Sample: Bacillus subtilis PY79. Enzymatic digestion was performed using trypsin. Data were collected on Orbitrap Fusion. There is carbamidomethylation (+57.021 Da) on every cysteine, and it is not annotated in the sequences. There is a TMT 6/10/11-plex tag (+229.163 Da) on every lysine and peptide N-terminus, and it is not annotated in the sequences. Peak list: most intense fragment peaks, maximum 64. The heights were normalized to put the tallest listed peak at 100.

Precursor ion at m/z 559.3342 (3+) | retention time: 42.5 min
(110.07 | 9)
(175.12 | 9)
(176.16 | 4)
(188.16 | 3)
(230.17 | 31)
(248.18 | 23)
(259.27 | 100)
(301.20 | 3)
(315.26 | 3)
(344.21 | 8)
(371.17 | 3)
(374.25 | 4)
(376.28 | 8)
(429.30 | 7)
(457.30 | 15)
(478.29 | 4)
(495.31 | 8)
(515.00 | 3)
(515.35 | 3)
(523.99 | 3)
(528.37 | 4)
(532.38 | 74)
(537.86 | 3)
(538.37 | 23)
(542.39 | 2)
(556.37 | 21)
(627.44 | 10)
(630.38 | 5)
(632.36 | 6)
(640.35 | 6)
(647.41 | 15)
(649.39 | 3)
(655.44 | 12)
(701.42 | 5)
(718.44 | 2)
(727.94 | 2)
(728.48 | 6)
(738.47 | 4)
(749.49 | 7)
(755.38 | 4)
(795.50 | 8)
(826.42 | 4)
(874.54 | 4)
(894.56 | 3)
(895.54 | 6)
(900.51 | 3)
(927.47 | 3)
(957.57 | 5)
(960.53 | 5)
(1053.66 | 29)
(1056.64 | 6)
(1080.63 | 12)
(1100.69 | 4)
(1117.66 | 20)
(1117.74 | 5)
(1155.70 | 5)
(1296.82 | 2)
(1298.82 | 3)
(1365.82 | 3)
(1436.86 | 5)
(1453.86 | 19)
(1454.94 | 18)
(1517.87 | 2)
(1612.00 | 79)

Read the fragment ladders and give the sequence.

The precursor ion (m/z 559.3342, charge 3+) has a neutral mass of 1674.981 Da.

For the y series, read from the C-terminus and start from water plus a proton (19.018):
y1 175.12: +156.10 = R
y2 532.38: +357.26 = K(+229.16)
y3 647.41: +115.03 = a mass that would fit D
y4 718.44: +71.03 = A
y 874.54: +156.10 = a gap (could be R, or G + V, in either order)
From the final y ion to the whole peptide (MH+): 801.45 = a gap (residues unknown)

b series read N-terminus first; origin at a proton (1.007):
b1 344.21: +343.20 = N with the terminal +229.16
b2 457.30: +113.09 = L/I
b3 556.37: +99.07 = V
b4 655.44: +99.07 = V

Across the two ladders, b 655.44 to the complement of y 874.54: 147.02 = M(+15.99)

Putting the steps together: NLVVM(+15.99)<gap 156.10>A<gap 115.03>KR. This is not a full sequence. Leu and Ile weigh the same, so both are written L.

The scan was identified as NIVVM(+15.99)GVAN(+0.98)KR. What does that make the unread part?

156.10 = GV (calculated 156.090)
115.03 = N(+0.98) (calculated 115.027)
Its calculated mass is 1674.986 Da, and the precursor gives 1674.981.

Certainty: 99%
Fragment annotation: y1 at 175.12; cleaved tag at 230.17; b1 at 344.21; a2 at 429.30; b2 at 457.30; y2-NH3 at 515.35; a3 at 528.37; y2 at 532.38; b3 at 556.37; a4 at 627.44; y3-NH3 at 630.38; y3 at 647.41; b4 at 655.44; y4-NH3 at 701.42; y4 at 718.44; b5-CH4SO at 738.47; b6-CH4SO at 795.50; y6 at 874.54; b7-CH4SO at 894.56; y7-CH4SO at 957.57; y8-CH4SO at 1056.64; b9-CH4SO at 1080.63; y9-CH4SO at 1155.70